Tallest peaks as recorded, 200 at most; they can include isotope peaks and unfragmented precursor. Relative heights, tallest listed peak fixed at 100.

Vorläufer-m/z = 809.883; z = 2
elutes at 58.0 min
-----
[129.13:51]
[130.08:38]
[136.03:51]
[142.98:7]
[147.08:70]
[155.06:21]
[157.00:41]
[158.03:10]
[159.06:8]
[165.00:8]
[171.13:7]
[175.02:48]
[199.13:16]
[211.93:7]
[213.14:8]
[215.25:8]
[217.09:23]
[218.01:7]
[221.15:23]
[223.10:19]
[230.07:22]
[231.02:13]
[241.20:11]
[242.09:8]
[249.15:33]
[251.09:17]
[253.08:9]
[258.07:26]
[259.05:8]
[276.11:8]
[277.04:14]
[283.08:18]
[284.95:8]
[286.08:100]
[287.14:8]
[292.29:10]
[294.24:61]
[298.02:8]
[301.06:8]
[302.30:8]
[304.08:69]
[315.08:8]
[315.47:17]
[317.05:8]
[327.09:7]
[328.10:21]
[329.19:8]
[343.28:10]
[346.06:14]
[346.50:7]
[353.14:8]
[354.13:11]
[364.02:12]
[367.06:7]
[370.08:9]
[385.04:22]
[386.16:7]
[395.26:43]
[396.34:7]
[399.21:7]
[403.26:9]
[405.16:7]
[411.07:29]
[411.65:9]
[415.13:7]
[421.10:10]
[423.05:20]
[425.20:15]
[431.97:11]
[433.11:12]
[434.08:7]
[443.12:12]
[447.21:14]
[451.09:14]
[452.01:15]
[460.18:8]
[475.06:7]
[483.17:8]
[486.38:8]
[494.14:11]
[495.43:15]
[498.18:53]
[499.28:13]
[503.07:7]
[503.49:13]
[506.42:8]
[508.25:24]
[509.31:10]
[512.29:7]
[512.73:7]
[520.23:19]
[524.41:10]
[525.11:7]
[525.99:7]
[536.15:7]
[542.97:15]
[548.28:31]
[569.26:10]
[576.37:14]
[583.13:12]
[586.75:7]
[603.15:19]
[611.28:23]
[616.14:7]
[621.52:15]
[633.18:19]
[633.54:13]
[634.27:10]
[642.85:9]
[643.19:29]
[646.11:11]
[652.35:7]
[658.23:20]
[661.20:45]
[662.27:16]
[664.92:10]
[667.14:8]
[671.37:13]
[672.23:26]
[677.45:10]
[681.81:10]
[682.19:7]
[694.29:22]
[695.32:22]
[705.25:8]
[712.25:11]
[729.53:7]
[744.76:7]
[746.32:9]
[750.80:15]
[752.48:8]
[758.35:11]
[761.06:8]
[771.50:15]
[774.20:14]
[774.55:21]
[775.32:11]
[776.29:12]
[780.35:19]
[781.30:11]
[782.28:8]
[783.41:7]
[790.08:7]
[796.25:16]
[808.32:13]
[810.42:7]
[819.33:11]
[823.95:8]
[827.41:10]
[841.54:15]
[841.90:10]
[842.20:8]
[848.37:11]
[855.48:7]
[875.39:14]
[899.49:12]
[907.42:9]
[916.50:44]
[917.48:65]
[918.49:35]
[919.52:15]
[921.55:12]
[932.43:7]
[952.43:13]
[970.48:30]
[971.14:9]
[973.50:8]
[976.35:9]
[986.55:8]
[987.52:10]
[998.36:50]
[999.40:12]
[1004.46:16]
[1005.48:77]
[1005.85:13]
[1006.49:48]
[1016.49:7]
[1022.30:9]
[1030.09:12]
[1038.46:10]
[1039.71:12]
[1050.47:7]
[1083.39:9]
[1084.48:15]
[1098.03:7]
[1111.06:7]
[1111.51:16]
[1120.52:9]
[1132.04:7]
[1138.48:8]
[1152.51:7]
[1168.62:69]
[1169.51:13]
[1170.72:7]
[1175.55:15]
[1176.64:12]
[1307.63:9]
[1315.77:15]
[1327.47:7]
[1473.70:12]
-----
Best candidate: SSEFYSC[+57.0215]HLITFK
Probability: 99%
Competing matches: nothing close
Chemical formula: C74H107N17O22S
Backbone bonds with an ion: 9 of 12
Precursor neutral mass: 1617.751 Da
What each peak is: 294.24 is y2; 395.26 is y3; 508.25 is y4; 621.52 is y5; 918.49 is y7; 1005.48 is y8; 1168.62 is y9; 1315.77 is y10; 175.02 is b2; 304.08 is b3; 451.09 is b4; 998.36 is b8; 1111.51 is b9; 129.13 is y1-H2O; 987.52 is y8-H2O; 157.00 is b2-H2O; 286.08 is b3-H2O; 433.11 is b4-H2O; 147.08 is y1 or a2; 136.03 is imm(Y); 396.34 is y3 M+1; 509.31 is y4 M+1; 919.52 is y7 M+1; 999.40 is b8 M+1; 1169.51 is y9 M+1

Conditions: Digested with trypsin. The spectra were recorded with HCD fragmentation. Expect fragment mass errors of up to 0.5 m/z.